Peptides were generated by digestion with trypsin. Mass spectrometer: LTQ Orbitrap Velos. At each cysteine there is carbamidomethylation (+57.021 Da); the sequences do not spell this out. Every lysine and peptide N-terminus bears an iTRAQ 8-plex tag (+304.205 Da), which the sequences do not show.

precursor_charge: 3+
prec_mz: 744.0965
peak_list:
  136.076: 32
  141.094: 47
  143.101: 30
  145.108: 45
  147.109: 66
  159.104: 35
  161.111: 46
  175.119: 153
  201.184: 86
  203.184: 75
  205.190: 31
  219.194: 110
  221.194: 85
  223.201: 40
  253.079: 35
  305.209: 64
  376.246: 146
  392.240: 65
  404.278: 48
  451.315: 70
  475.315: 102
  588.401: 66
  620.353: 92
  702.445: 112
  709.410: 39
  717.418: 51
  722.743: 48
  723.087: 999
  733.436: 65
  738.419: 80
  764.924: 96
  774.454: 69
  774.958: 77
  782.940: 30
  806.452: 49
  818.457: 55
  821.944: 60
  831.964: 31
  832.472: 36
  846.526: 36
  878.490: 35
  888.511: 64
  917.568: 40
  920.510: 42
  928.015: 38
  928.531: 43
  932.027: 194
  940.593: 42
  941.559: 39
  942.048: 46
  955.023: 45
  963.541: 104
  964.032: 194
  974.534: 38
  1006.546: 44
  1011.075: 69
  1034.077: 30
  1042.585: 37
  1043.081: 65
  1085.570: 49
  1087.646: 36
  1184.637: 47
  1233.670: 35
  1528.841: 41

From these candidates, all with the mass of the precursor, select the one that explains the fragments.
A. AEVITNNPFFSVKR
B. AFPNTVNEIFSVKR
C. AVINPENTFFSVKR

It is C, AVINPENTFFSVKR. Matching b and y ions: 5 for A, 4 for B and 14 for C.

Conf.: very high, 99%
What each peak is:
y1 175.119
b1 376.246
b2 475.315
b3 588.401
b4 702.445
parent-NH3^3+ 738.419
y10^2+ 764.924
y11^2+ 821.944
y12^2+ 878.490
y13^2+ 928.015
b6 928.531
y5 940.593
b7 1042.585
y6 1087.646
y10 1528.841